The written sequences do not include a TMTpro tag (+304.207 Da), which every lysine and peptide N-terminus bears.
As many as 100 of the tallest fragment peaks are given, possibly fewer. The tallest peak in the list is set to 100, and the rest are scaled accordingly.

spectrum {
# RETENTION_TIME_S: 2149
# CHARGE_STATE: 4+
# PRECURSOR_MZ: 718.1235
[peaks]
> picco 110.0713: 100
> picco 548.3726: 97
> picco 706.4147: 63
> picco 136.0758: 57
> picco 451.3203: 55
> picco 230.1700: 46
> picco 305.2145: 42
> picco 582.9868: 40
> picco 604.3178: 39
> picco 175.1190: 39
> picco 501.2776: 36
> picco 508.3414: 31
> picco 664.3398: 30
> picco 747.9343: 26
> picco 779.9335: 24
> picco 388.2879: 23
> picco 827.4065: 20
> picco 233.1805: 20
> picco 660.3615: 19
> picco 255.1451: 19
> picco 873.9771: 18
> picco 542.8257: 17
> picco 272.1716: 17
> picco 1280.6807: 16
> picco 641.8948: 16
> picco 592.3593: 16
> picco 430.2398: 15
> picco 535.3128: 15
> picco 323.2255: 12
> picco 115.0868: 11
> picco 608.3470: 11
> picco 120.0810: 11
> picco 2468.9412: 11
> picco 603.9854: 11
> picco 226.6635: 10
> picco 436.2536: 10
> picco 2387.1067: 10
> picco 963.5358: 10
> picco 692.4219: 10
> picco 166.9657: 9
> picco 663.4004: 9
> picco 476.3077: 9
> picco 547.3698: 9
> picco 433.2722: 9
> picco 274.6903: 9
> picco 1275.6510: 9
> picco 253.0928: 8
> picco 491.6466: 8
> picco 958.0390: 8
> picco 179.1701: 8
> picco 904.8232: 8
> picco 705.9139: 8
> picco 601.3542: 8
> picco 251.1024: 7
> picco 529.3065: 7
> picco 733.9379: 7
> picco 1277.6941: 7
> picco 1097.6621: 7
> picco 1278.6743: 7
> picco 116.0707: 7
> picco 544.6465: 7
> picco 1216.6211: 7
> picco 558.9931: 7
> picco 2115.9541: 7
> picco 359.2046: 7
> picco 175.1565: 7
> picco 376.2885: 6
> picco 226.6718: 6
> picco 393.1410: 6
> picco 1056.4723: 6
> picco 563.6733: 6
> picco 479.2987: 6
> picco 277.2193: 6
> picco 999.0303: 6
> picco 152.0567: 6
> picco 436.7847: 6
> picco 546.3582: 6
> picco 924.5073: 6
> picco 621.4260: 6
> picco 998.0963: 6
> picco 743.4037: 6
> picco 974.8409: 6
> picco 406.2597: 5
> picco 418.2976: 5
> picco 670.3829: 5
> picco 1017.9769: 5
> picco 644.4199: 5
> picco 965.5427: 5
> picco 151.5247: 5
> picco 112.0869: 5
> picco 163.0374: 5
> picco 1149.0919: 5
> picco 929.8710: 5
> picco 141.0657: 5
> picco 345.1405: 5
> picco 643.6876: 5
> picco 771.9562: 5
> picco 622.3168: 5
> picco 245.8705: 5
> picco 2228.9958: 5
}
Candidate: MKRLPTPSM[+15.9949]M[+15.9949]NDYYAASPR (0.75); else M[+15.9949]KRLPTPSMM[+15.9949]NDYYAASPR (0.10); else M[+15.9949]KRLPTPSM[+15.9949]MNDYYAASPR (0.10)
Positional isomers that this scan does not fully resolve.
Protein: Zinc finger protein 638 (ZNF638, Q14966)
Location: 404-422
Protein's organism: Homo sapiens
Observed mass: 2868.465 Da
Fragment annotation, assuming the first: 136.0758 [imm. Y], 305.2145 [tag ion], 175.1190 [y1], 501.2776 [y5], 664.3398 [y6], 827.4065 [y7], 255.1451 [y2-NH3], 272.1716 [y2], 430.2398 [y4], 436.2536 [b1], 359.2046 [y3], 1056.4723 [y9], 112.0869 [imm. R-NH3]

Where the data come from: Sample species: Homo sapiens. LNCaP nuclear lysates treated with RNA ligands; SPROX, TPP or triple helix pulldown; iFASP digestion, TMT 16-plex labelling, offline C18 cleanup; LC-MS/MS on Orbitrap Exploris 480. The sample: strain: LNCaP; material: nuclear lysate. Cleavage enzyme: trypsin. Run on Orbitrap Exploris 480, fragmented with HCD.